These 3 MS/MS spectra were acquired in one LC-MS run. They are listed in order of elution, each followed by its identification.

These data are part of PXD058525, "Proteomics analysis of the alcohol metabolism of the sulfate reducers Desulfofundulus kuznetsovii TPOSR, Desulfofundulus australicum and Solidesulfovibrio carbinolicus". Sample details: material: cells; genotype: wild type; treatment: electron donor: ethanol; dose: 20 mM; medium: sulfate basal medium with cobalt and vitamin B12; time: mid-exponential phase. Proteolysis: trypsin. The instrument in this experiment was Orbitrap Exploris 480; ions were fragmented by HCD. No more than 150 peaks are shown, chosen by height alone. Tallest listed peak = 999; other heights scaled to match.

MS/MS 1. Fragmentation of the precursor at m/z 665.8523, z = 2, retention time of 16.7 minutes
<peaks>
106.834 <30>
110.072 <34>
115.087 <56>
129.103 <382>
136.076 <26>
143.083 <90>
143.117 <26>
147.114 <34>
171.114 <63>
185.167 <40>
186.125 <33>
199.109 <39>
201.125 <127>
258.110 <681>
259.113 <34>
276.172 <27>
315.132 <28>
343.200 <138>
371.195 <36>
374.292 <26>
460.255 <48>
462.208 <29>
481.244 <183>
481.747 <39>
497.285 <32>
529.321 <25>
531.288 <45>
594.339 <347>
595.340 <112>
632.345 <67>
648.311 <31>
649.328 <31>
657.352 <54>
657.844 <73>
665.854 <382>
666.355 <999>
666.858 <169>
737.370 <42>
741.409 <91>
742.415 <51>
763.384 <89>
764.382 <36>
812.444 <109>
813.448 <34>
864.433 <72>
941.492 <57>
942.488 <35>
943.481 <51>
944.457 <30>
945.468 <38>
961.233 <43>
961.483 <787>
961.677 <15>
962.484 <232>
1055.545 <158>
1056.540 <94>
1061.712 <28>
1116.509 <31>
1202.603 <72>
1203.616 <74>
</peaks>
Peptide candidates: {"KFNEAFPPGPAR": 0.99}
Fragment annotation:
497.285  y_5
594.339  y_6
741.409  y_7
812.444  y_8
941.492  y_9
1202.603  y_11
276.172  b_2
737.370  b_6
665.854  prec(2+)
315.132  internal NEA
595.340  y_6+i
742.415  y_7+i
813.448  y_8+i
942.488  y_9+i
1203.616  y_11+i

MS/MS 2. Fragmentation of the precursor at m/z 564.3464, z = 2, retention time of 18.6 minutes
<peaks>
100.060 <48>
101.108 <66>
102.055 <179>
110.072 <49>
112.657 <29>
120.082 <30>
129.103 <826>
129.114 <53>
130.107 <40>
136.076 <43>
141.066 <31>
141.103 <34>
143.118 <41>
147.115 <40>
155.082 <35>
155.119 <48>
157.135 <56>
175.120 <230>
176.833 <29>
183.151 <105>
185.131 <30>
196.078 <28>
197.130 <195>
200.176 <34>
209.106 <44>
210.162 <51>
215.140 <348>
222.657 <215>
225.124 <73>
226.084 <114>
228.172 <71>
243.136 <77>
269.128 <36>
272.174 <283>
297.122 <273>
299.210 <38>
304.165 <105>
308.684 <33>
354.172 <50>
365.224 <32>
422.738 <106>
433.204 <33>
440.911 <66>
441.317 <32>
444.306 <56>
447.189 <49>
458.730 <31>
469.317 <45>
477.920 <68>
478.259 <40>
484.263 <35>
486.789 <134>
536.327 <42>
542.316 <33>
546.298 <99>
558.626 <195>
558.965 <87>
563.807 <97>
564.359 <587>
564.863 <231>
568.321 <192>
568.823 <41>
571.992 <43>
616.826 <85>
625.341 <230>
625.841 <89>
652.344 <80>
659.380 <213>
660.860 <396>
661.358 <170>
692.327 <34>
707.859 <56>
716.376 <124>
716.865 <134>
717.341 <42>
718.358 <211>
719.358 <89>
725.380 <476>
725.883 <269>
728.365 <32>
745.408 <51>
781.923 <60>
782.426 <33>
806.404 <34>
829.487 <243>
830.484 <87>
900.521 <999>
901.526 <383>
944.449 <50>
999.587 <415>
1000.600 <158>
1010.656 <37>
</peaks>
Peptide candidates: {"KVAGILLEER": 0.99}
Fragment annotation:
175.120  y_1
304.165  y_2
433.204  y_3
546.298  y_4
659.380  y_5
829.487  y_7
900.521  y_8
999.587  y_9
228.172  b_2
299.210  b_3
469.317  b_5
210.162  b_2-18
101.108  a_1
200.176  a_2
102.055  imm(E)
129.114  imm(R)
830.484  y_7+i
901.526  y_8+i

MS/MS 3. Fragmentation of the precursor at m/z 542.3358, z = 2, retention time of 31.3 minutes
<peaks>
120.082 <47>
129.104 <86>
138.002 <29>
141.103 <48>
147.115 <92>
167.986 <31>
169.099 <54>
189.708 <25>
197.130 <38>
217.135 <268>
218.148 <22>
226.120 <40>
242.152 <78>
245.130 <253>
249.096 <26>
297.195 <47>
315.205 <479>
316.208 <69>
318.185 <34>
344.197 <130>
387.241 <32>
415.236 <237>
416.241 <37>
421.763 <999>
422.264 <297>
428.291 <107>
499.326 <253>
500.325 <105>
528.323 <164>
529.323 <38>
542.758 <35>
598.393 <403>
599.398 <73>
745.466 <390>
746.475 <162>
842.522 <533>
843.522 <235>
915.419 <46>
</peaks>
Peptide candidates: {"AGLPFVALPAK": 0.99}
Fragment annotation:
147.115  y_1
218.148  y_2
315.205  y_3
428.291  y_4
499.326  y_5
598.393  y_6
745.466  y_7
842.522  y_8
421.763  y_8(2+)
242.152  b_3
129.104  y_1-18
297.195  y_3-18
141.103  internal PA-28
169.099  internal PA
217.135  internal PF-28
245.130  internal PF
318.185  internal FVA
344.197  internal PFV
415.236  internal GLPF
528.323  internal PFVAL
120.082  imm(F)
316.208  y_3+i
416.241  internal GLPF+i
422.264  y_8(2+)+i
500.325  y_5+i
529.323  internal PFVAL+i
599.398  y_6+i
746.475  y_7+i
843.522  y_8+i